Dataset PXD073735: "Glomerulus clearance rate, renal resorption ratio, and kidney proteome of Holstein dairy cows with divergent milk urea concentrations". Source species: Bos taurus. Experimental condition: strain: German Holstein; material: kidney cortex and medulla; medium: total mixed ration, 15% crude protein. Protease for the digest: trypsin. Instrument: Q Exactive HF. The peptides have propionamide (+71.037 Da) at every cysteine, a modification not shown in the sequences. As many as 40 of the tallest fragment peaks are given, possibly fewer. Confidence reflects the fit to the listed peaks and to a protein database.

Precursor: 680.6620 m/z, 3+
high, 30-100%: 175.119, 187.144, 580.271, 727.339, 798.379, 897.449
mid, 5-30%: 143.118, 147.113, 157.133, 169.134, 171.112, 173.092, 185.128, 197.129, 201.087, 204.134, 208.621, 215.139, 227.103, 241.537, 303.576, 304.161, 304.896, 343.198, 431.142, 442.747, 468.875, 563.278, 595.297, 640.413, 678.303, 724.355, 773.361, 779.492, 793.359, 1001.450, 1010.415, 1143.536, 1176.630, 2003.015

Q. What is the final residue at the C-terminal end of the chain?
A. R, that is, arginine.

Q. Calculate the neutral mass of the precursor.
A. 2038.964 Da [(m/z − 1.00728) × 3].

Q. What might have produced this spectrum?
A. TLQPEPDYGAAVAFFEER
ID confidence: secure, 99%

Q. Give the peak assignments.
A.
143.118  internal AV-CO
171.112  internal AV
175.119  y1
187.144  a2
197.129  b2-H2O
215.139  b2
227.103  internal PE
304.161  y2
343.198  b3
580.271  y4
727.339  y5
798.379  y6
897.449  y7
1001.450  b9
1143.536  b11

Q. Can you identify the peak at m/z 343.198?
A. m/z 343.198 is due to b3, that is, the first 3 residues (TLQ), charge 1+.

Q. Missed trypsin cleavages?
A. No, none.

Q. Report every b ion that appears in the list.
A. b2, b3, b9 and b11.

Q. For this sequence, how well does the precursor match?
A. Theoretical m/z = 680.6618, thus error = +0.3 ppm.